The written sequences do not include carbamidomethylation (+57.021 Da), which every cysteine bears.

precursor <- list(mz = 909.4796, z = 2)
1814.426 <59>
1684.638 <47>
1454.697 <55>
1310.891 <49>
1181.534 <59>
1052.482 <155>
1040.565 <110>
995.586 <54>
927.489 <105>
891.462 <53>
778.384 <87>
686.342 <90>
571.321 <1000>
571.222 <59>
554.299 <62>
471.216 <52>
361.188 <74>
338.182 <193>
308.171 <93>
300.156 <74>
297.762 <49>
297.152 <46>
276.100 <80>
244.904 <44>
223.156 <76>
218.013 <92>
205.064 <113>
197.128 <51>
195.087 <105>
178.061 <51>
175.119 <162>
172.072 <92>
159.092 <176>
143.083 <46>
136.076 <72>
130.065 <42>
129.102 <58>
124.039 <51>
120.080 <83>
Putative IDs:
- GNLGEIGHIQIDPLGER [99%]
Monoisotopic mass: 1816.9432 Da; Precursor error: +0.8 ppm; Matched intensity: 54%; Cleavages seen: 8 of 16; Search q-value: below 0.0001; Source protein: N-acetylglucosamine regulatory protein (nagC, B4ESI8); Location: 243-259; Organism: Proteus mirabilis; Observed mass: 1816.945 Da; Order taken from the database: G1-N2, L3-E5, I6-H8, Q10-I11, P13-L14, G15-E16
Annotated peaks: 172.07 b2; 175.12 y1; 195.09 int. GH; 300.16 int. LGE; 308.17 int. IGH; 361.19 y3; 471.22 b5; 554.30 y5-NH3; 571.32 y5; 686.34 y6; 778.38 b8; 891.46 b9; 927.49 y8; 1040.57 y9

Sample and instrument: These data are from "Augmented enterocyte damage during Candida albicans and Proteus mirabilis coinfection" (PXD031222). Species in the dataset: Candida albicans and Proteus mirabilis HI4320. Enzymatic digestion was performed using trypsin. Note that the instrument was Q Exactive HF.